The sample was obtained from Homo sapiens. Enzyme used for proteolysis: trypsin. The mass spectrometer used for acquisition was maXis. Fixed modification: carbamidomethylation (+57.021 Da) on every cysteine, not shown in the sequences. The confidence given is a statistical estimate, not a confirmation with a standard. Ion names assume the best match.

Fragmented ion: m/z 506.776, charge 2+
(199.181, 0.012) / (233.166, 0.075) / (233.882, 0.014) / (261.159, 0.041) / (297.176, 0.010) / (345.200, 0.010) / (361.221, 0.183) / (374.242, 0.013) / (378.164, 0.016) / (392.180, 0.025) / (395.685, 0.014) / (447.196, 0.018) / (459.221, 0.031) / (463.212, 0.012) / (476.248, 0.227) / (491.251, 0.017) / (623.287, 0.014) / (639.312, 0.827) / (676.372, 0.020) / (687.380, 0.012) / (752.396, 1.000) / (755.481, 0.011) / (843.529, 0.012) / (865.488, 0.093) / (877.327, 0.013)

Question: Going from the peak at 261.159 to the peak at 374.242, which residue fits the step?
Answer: Peak-to-peak difference 113.083; matches leucine or isoleucine (L/I), residue mass 113.084.

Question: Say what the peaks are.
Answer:
233.166 a2
261.159 b2
374.242 b3
639.312 y5
752.396 b6
865.488 y7

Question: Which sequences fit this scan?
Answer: FILTNYNK (almost certain)

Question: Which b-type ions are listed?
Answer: b2, b3 and b6.

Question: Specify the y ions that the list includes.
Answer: y5 and y7.

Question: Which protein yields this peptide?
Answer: V-type proton ATPase subunit S1-like protein (ATP6AP1L, Q52LC2), residues 45 to 52.

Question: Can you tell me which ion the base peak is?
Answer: m/z: 752.396 | Ion: b6 | Description: the first 6 residues (FILTNY), charge 1+